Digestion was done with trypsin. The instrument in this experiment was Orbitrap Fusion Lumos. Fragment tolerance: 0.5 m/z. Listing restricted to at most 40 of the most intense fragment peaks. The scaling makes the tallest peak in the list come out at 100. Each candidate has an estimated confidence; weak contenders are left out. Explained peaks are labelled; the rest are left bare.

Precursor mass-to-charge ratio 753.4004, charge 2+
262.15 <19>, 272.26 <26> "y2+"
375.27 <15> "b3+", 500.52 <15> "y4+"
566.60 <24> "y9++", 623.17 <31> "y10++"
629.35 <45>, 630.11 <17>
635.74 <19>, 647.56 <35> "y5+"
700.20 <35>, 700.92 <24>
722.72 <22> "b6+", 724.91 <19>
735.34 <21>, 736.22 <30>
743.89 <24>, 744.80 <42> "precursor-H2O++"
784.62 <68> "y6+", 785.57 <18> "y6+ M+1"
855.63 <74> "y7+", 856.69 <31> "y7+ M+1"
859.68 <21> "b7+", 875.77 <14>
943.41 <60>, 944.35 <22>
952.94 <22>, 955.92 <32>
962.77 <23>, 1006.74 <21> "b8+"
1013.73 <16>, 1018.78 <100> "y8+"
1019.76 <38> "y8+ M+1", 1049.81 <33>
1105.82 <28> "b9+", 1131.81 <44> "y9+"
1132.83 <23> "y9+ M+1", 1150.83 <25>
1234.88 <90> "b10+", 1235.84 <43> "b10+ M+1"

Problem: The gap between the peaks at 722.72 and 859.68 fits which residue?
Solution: The gap is 136.96, which matches histidine (H), residue mass 137.06.

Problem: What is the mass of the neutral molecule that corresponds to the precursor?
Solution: 1504.786 Da, where the mass equals 2 times (m/z − 1.00728).

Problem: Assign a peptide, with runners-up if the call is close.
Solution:
* FNILYAHFVEPR (99%)

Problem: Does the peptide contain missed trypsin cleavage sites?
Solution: No missed sites.

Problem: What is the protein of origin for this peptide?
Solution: NADH:flavin oxidoreductase/NADH oxidase N-terminal domain-containing protein (SELMODRAFT_103671, D8RXF9), residues 280 to 291 (other genes whose proteins hold it: 1).